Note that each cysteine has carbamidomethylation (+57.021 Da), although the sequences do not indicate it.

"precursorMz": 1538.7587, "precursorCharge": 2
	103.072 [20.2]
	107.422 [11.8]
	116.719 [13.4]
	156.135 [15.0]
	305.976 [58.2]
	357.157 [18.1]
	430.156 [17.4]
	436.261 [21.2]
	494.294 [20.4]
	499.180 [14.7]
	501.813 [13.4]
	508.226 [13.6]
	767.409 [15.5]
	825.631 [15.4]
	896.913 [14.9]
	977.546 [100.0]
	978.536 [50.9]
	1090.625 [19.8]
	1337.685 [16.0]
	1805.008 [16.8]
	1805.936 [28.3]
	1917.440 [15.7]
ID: NEDACPVGTVSAAPWGSSSILPISWAYIK
Confidence: 0.60
Close rivals: something else, probability 0.40
Interpreted peaks:
internal CPV	357.16
b4	430.16
y4	494.29
y6	767.41
y8	977.55
y9	1090.63

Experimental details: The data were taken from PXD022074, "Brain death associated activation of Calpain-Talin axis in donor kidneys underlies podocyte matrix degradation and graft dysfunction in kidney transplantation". The sample analysed here came from Homo sapiens. Conditions of this sample: run type: fraction series; material: kidney cortex biopsy, pooled; fraction: gel slice 07. The digesting enzyme was trypsin. The instrument in this experiment was Q Exactive HF.